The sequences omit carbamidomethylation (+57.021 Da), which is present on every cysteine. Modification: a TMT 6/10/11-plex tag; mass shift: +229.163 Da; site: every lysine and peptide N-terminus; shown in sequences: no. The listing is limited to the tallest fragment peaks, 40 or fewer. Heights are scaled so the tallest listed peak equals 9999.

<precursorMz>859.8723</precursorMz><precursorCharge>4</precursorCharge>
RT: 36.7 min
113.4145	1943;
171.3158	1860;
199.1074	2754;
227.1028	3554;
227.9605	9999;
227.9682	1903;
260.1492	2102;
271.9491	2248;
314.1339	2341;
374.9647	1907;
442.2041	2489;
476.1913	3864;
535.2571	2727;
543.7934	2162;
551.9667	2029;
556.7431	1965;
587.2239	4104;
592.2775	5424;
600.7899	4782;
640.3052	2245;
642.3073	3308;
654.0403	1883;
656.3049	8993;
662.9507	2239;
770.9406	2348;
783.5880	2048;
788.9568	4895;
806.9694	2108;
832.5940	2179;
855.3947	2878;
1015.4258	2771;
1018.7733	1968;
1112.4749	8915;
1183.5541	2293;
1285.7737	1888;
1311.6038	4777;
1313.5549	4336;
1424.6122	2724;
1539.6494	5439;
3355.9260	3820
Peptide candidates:
1. GGQGHGCVSGGQPSGCGQPESNPCSQSYSQR | 90%
Precursor error: +0.7 ppm
Matched intensity: 51%
Cleavages seen: 10 of 30
Protein: Filaggrin-2 (FLG2, Q5D862)
Protein's organism: Homo sapiens
Annotated peaks: 199.1074 (internal PE-CO) | 227.1028 (internal PE) | 314.1339 (internal PES) | 442.2041 (b7^2) | 535.2571 (b9^2) | 556.7431 (y9^2) | 587.2239 (internal PSGCGQ) | 592.2775 (b11^2) | 640.3052 (y5) | 656.3049 (b12^2) | 855.3947 (y7) | 1015.4258 (y8) | 1112.4749 (y9) | 1183.5541 (b11) | 1311.6038 (b12) | 1313.5549 (y11) | 1539.6494 (y13)

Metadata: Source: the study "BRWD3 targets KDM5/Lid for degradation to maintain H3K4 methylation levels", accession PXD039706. In terms of species, the sample is from Drosophila melanogaster. Cleaved with trypsin. How were the spectra acquired? On Orbitrap Fusion, using HCD.